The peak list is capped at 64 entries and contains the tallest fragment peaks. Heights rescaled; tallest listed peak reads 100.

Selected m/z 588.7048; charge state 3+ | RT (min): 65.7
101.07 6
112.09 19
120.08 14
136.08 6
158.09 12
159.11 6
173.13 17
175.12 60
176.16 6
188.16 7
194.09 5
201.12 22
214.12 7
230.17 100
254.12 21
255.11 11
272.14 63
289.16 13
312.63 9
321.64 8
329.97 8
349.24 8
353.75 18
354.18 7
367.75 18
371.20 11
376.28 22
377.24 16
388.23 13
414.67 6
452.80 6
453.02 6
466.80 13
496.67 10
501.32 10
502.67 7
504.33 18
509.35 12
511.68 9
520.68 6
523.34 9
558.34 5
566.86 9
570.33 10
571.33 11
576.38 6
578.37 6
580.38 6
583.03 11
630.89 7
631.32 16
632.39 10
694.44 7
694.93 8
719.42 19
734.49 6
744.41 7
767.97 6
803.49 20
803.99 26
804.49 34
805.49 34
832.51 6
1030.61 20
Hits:
1. (+229.16)-FK(+229.16)PTLSQQK(+229.16), almost certain, 99%
Modifications: a TMT 6/10/11-plex tag on the N-terminus, a TMT 6/10/11-plex tag on K2 and a TMT 6/10/11-plex tag on K9 | Formula: C73[13C]12H141N16[15N]3O20 | Monoisotopic mass: 1763.0914 Da | Error: +0.7 ppm | Intensity explained: 34% | Protein's organism: Felis catus | Measured neutral mass: 1763.093 Da | Residues the ladder does not order: P3-T4
Peak labels:
imm Q	101.07
imm F	120.08
tag ion	230.17
a1	349.24
b2(2+)	367.75
y1	376.28
b1	377.24
b4(2+)	466.80
y2	504.33
b5(2+)	523.34
b6(2+)	566.86
precursor-NH3(3+)	583.03
b7(2+)	630.89
y3	632.39
y8(2+)	694.44
y4	719.42
b2	734.49
y5	832.51
y7	1030.61

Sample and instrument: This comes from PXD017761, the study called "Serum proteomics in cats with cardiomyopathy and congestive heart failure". Origin (species): Felis catus. Recorded for this sample: material: serum. Enzyme used for proteolysis: trypsin. The experiment used Q Exactive as its mass spectrometer.